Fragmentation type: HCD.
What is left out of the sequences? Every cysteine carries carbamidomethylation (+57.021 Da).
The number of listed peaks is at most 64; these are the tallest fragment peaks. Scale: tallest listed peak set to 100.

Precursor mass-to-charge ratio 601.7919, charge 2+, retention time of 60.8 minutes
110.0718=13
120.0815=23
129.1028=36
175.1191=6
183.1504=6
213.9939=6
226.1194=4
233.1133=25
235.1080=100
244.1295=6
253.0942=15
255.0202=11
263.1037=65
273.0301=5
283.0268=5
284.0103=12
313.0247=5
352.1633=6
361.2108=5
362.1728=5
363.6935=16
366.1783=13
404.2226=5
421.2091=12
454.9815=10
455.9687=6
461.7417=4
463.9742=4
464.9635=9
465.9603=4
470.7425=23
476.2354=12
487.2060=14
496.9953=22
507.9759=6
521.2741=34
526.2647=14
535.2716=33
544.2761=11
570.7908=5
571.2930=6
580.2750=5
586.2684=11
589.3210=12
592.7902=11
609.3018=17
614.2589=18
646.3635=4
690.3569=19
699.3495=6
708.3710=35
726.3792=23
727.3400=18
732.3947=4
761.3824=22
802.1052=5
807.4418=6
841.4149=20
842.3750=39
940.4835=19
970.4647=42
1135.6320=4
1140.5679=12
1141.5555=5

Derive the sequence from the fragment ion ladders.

The precursor ion (m/z 601.7919, charge 2+) has a neutral mass of 1201.569 Da.

y ladder, read from the C-terminal end, beginning with water plus a proton (19.018):
y2 233.1133: +214.0955 = maybe D + V; order not shown
y3 361.2108: +128.0975 = K
y4 476.2354: +115.0246 = D
y5 589.3210: +113.0856 = L/I
y6 726.3792: +137.0582 = H
y7 841.4149: +115.0357 = D
y8 940.4835: +99.0686 = V
The last y ion falls 262.09 short of MH+, which corresponds to maybe D + F, or M + M; order not shown

b series, N-terminal end first, starting from the mass of a proton (1.007):
b2 263.1037: +262.0964 = maybe D + F, or M + M; order not shown
b3 362.1728: +99.0691 = V
b5 614.2589: +252.0861 = maybe D + H; order not shown
b6 727.3400: +113.0811 = L/I
b7 842.3750: +115.0350 = D
b8 970.4647: +128.0897 = K
Step from the last b ion to MH+ less water: 214.10 = maybe D + V; order not shown

Sequence with mass gaps: [262.0964]VDHLDK[214.0955]. L = Leu or Ile.

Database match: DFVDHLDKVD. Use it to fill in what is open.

262.0964 Da is DF, whose residues add up to 262.095.
214.0955 Da is VD, whose residues add up to 214.095.
The peptide's calculated mass is 1201.562 Da.

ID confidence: 99%
Ion assignments: 233.11 is y2, 361.21 is y3, 476.24 is y4, 589.32 is y5, 726.38 is y6, 363.69 is y6++, 841.41 is y7, 421.21 is y7++, 940.48 is y8, 470.74 is y8++, 544.28 is y9++, 263.10 is b2, 362.17 is b3, 614.26 is b5, 727.34 is b6, 842.38 is b7, 970.46 is b8, 535.27 is b9++, 708.37 is y6-H2O, 461.74 is y8-H2O++, 526.26 is b9-H2O++, 235.11 is a2, 586.27 is a5, 699.35 is a6, 592.79 is parent-H2O++, 244.13 is int(DK), 253.09 is int(DH), 352.16 is int(VDH), 366.18 is int(DHL), 110.07 is immonium H, 120.08 is immonium F